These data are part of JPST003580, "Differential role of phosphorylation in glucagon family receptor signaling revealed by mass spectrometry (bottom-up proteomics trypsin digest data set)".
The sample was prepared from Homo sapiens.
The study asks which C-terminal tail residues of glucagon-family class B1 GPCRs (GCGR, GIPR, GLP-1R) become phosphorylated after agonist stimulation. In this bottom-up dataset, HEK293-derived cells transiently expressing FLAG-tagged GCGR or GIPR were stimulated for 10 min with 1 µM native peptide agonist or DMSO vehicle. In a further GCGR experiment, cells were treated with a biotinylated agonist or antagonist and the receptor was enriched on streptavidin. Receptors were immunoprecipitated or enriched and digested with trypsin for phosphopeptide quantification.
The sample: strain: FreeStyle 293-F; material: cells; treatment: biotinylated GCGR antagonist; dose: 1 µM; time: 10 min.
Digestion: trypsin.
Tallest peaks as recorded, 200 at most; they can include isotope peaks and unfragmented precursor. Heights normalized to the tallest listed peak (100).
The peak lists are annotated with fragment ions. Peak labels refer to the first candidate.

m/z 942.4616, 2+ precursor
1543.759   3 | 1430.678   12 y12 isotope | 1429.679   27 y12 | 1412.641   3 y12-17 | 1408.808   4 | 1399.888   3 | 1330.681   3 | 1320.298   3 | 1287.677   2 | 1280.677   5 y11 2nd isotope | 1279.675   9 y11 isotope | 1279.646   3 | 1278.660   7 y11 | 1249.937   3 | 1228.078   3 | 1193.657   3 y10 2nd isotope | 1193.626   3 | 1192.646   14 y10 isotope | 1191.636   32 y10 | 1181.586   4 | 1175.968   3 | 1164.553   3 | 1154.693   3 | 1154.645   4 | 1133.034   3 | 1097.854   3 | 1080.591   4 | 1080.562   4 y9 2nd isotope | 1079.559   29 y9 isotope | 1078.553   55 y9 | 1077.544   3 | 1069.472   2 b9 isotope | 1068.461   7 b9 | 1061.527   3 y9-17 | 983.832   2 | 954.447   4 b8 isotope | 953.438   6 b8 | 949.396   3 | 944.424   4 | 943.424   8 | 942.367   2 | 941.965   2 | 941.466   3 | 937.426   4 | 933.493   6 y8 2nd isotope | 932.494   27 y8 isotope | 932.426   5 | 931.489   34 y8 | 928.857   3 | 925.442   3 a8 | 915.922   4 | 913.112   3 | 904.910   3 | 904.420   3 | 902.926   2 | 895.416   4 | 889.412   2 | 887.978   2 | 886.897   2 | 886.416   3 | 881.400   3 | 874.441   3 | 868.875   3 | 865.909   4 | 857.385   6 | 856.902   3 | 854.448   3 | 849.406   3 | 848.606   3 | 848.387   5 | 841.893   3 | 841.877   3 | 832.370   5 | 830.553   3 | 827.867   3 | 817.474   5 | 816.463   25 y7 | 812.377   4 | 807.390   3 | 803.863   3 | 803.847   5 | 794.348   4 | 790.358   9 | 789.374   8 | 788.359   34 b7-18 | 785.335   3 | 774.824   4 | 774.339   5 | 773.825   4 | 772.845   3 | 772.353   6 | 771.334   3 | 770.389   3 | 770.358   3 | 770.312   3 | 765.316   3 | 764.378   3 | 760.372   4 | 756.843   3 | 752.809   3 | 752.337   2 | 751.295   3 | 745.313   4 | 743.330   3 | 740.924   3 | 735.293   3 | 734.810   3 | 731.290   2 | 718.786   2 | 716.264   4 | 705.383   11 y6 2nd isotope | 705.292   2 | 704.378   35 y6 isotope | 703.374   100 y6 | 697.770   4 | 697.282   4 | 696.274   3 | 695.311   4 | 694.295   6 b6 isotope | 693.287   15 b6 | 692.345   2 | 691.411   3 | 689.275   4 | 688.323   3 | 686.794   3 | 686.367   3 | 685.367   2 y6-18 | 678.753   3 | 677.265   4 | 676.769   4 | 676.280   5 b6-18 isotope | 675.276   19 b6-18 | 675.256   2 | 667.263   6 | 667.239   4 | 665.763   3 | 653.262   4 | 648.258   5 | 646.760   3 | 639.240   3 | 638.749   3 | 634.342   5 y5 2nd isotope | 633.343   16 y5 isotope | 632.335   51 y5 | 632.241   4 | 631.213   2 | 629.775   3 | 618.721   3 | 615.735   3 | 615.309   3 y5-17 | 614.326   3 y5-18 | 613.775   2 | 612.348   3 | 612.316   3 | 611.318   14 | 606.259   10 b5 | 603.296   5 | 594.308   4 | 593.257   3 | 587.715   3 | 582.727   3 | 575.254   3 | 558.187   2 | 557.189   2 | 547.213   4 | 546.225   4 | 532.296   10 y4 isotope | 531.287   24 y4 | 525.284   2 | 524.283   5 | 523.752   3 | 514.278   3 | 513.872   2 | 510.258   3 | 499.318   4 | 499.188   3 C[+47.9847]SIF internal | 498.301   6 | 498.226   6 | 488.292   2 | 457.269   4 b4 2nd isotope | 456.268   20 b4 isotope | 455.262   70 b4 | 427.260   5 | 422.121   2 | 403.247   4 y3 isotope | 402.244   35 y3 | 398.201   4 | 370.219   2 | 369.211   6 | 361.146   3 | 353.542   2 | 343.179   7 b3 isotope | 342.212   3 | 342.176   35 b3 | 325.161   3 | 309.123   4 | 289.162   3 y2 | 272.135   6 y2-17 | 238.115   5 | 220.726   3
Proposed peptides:
1) NVQIC[+47.9847]SIFDIATELNR, probability 0.90
Elemental formula: C79H130N22O29S | Calculated monoisotopic mass: 1882.9095 Da | Share of listed intensity explained: 62% | Cleavages seen: 12 of 15 | Protein match: Lipoamide acyltransferase component of branched-chain alpha-keto acid dehydrogenase complex, mitochondrial (DBT, P11182) | Species: Homo sapiens | Measured neutral mass: 1882.909 Da | Residues the ladder does not order: N1-Q3, N15-R16